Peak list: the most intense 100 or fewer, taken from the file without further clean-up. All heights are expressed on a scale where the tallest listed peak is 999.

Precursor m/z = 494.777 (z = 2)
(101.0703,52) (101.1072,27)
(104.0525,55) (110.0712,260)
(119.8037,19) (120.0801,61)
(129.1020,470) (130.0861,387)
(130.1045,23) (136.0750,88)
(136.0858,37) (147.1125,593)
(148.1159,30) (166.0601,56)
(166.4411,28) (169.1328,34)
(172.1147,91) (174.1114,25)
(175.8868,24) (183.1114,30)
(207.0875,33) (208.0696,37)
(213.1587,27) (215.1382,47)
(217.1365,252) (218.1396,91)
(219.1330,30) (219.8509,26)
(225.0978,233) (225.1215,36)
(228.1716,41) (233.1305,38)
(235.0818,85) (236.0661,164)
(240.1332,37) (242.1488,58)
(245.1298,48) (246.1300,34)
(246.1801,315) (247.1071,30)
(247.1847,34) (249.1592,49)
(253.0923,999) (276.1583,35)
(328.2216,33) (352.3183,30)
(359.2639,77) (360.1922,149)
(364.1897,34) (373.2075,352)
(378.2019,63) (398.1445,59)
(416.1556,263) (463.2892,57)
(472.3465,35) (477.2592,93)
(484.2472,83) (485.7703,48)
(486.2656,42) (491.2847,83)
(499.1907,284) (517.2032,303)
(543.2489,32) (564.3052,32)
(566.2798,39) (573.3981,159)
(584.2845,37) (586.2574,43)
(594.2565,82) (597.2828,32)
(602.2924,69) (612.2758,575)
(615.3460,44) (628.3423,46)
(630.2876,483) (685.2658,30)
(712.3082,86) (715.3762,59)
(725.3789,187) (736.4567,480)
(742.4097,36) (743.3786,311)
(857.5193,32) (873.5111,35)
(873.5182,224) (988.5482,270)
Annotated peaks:
y1 +K: 147.11
y2 +V: 246.18
y3 +I: 359.26
y4 +L: 472.35
y5 +T: 573.40
y6 +Y: 736.46
y7 +H: 873.52
b2 +DH: 253.09
b3 +Y: 416.16
b4 +T: 517.20
b5 +L: 630.29
b6 +I: 743.38
y1-H2O: 129.10
y1-NH3: 130.09
y2-H2O: 228.17
b2-H2O: 235.08
b3-H2O: 398.14
b4-H2O: 499.19
b5-H2O: 612.28
a2: 225.10
a5: 602.29
a6: 715.38
precursor-H2O++: 485.77
precursor-NH3++: 486.27
precursor: 988.55
internal-IV: 213.16
internal-TL: 215.14
internal-TLI: 328.22
internal-YTL-H2O: 360.19
internal-YTL: 378.20
internal-YTLI: 491.28
immonium K: 101.11
immonium H: 110.07
immonium Y: 136.08
y1-H2O iso1: 130.10
y1 iso1: 148.12
y2 iso1: 247.18
Best match: DHYTLIVK - 99%
PTMs: none | Elemental formula: C46H73N11O13 | Explained intensity: 72% | Backbone bonds with an ion: 7 of 7 | Observed mass: 987.539 Da

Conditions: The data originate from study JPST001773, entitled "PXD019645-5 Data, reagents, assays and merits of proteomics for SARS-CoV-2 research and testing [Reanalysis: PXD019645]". Protein digestion was performed with trypsin. Instrument = Orbitrap Fusion Lumos.